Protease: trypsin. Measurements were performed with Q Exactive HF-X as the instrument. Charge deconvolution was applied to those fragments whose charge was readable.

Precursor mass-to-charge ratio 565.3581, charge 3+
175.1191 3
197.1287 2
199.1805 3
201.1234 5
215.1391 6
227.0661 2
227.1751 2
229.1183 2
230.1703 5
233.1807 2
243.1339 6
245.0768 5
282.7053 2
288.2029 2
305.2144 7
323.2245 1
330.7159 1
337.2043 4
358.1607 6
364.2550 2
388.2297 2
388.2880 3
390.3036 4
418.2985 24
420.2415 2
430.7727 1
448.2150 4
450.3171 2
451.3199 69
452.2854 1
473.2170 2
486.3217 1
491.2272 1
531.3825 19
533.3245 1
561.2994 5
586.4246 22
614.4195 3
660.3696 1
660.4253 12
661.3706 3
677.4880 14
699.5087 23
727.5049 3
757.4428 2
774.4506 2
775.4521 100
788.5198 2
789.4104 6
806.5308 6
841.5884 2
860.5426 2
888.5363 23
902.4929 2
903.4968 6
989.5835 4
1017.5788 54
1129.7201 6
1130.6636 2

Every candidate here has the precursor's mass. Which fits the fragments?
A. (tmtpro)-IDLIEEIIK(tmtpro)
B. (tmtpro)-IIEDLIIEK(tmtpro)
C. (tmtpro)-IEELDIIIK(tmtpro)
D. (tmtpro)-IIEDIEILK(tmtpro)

The answer is D, (tmtpro)-IIEDIEILK(tmtpro). How many b and y ions does each candidate match? 9 for A, 7 for B, 6 for C and 11 for D.

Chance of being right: 99%
Peak assignments: 199.18 internal IL-CO; 201.12 internal DI-CO; 215.14 internal IE-CO; 227.07 internal ED-H2O; 227.18 internal IL; 229.12 internal DI; 243.13 internal IE; 245.08 internal ED; 282.71 y2++; 305.21 intact tag; 358.16 internal IED; 390.30 a1; 418.30 b1; 451.32 y1; 531.38 b2; 660.43 b3; 677.49 y3; 757.44 b4-H2O; 775.45 b4; 788.52 y4-H2O; 806.53 y4; 860.54 a5; 888.54 b5; 989.58 a6; 1017.58 b6; 1130.66 b7